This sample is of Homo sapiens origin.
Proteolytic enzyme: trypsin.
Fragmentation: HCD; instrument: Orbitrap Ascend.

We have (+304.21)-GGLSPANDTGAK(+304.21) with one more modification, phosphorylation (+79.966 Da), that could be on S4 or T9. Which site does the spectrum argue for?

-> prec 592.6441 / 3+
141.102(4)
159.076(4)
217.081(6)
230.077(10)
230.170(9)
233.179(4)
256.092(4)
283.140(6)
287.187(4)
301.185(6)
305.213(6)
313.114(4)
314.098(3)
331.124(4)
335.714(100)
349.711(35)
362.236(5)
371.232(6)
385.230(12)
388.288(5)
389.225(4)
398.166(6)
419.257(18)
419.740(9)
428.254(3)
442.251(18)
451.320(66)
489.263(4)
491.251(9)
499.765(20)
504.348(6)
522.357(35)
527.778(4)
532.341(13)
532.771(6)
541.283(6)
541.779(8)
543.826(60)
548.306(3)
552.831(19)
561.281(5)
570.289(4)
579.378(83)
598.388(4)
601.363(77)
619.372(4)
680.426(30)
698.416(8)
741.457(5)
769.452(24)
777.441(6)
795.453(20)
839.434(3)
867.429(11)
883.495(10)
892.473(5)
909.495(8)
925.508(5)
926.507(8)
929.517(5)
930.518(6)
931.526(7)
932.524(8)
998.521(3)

Modification at S4 explains y4 at 680.426, y5 at 795.453 and b6 at 867.429; modification at T9 does not. The modification resides on S4; written in full, (+304.21)-GGLS(+79.97)PANDTGAK(+304.21).

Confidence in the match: 99%
Labelled peaks: 159.076 = int(TG), 217.081 = int(DT), 230.077 = int(ND), 283.140 = int(PAN), 305.213 = cleaved tag, 313.114 = int(NDT-H2O), 331.124 = int(NDT), 362.236 = b1, 389.225 = y5-H2O^2, 398.166 = int(PAND), 419.257 = b2, 451.320 = y1, 504.348 = a3, 522.357 = y2, 532.341 = b3, 579.378 = y3, 601.363 = b4-H3PO4, 680.426 = y4, 698.416 = b5-H3PO4, 769.452 = b6-H3PO4, 777.441 = y5-H2O, 795.453 = y5, 839.434 = a6, 867.429 = b6, 883.495 = b7-H3PO4, 892.473 = y6-NH3, 909.495 = y6, 998.521 = b8-H3PO4